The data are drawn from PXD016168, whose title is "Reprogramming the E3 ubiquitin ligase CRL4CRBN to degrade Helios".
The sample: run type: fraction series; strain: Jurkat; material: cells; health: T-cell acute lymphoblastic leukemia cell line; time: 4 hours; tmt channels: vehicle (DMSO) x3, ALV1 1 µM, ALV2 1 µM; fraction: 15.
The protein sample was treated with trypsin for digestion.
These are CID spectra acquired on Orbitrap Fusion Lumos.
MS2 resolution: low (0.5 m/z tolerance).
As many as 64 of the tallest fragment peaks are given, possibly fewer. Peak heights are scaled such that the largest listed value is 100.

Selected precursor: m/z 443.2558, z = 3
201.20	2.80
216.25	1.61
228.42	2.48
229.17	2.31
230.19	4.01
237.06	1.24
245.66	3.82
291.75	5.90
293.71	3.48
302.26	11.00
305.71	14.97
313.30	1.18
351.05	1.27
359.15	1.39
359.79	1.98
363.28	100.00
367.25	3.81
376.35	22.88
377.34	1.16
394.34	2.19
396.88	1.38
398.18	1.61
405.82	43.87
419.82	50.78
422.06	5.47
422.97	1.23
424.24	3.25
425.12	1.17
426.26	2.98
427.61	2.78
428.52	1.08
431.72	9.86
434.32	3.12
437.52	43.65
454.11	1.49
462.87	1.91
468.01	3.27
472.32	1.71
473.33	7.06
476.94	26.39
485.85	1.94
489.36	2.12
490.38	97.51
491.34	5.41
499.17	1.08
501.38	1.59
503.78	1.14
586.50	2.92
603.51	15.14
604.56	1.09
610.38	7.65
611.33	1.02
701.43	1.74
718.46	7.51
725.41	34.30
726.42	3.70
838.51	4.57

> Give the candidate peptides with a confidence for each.
(+229.16)-HGWDINK(+229.16) (prob. 99%)

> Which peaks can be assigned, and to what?
302.26 = y3++; 305.71 = b3++; 363.28 = b4++; 367.25 = b1; 376.35 = y1; 377.34 = y1 M+1; 419.82 = b5++; 424.24 = b2; 425.12 = b2 M+1; 437.52 = precursor-H2O+++; 473.33 = y2-NH3; 476.94 = b6++; 490.38 = y2; 491.34 = y2 M+1; 586.50 = y3-NH3; 603.51 = y3; 604.56 = y3 M+1; 610.38 = b3; 611.33 = b3 M+1; 718.46 = y4; 725.41 = b4; 726.42 = b4 M+1; 838.51 = b5

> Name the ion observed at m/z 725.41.
The peak at m/z 725.41 is b4: the first 4 residues (HGWD), charge 1+.

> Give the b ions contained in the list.
b1, b2, b3, b4, b5 and b6.

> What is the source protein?
Interferon regulatory factor 1 (IRF1, P10914), residues 44 to 50.

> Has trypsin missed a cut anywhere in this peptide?
There are none.